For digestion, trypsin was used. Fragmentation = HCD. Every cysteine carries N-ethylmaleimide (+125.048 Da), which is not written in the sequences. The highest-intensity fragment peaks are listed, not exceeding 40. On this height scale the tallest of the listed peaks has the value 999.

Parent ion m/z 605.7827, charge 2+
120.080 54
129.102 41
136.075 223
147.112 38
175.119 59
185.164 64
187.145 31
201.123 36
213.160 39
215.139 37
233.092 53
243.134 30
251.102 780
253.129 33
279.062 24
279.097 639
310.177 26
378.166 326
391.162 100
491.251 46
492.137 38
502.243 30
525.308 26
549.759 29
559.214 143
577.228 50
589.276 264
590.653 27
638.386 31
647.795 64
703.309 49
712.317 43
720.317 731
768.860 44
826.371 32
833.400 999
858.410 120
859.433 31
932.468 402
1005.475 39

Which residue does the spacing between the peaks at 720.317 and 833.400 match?
Taking the difference yields 113.083, in agreement with leucine or isoleucine (L/I), residue mass 113.084.

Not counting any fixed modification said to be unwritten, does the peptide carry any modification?
The answer is no.

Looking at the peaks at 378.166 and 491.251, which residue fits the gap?
That is a gap of 113.085, so it matches leucine or isoleucine (L/I) (residue mass 113.084).

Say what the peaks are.
136.08 immonium Y; 175.12 y1; 185.16 internal VI-28; 213.16 internal VI; 251.10 a2; 279.10 b2; 378.17 b3; 491.25 b4; 502.24 y3; 589.28 y4; 720.32 y5; 833.40 y6; 932.47 y7

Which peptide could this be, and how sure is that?
DYVIMSCVR
Match probability: 99%
Lower-ranked matches: none

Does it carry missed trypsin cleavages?
None were missed.

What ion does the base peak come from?
The peak at m/z 833.400 is the ion y6, which here means the last 6 residues (IMSCVR), charge 1+.